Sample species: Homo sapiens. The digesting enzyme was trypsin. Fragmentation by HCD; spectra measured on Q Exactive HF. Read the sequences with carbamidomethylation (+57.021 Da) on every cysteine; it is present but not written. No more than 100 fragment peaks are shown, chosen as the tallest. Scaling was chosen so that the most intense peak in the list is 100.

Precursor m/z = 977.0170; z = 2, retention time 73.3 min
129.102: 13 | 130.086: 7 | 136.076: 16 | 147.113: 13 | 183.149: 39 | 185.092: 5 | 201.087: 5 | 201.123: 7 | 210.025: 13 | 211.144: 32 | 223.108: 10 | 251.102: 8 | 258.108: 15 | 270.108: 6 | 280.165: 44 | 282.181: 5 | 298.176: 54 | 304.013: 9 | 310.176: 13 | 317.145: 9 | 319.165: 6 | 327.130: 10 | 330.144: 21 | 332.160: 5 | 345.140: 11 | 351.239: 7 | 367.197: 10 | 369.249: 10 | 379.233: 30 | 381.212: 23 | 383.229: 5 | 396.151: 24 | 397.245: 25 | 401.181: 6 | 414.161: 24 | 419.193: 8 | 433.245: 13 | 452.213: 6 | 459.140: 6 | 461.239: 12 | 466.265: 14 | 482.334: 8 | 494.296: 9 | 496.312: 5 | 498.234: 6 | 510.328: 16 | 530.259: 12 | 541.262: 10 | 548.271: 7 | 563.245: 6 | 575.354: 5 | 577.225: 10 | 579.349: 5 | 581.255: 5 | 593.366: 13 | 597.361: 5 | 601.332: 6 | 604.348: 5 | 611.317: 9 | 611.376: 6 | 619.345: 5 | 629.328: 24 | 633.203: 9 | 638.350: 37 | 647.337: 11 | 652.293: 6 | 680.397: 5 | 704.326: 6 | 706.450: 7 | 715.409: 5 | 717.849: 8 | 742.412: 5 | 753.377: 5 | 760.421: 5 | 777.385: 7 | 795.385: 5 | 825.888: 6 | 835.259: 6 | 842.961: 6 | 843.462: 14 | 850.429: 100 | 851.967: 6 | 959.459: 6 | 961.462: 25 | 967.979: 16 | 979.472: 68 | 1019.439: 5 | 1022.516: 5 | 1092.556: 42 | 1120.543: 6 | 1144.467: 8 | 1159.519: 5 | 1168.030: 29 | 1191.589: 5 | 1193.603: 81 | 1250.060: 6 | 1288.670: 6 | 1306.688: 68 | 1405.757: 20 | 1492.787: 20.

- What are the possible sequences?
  {"YSPLSVLTIEPDGSIAYK": 0.99}

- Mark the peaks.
  850.429	y8
1193.603	y11
979.472	y9
1306.688	y12
298.176	internal SPL
280.165	internal SPL-H2O
1092.556	y10
183.149	internal PL-CO
638.350	y6
211.144	internal PL
397.245	internal PLSV
961.462	y9-H2O
629.328	b6-H2O
381.212	y3
330.144	b3-H2O
1492.787	y14
1405.757	y13
136.076	imm. Y
510.328	internal PLSVL
843.462	b8-H2O
310.176	y2
147.113	y1
129.102	y1-H2O
433.245	a4
461.239	b4
530.259	b5-H2O
647.337	b6
223.108	a2
541.262	internal PDGSIA
494.296	y4
251.102	b2
201.123	internal LS
130.086	y1-NH3
548.271	b5
842.961	y16-H2O++
611.376	internal PLSVLT
851.967	y16++
1288.670	y12-H2O
270.108	internal PDG
619.345	a6
185.092	internal SP
742.412	b7-H2O
760.421	b7
753.377	y7

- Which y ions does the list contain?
  y1, y2, y3, y4, y6, y7, y8, y9, y10, y11, y12, y13, y14 and y16.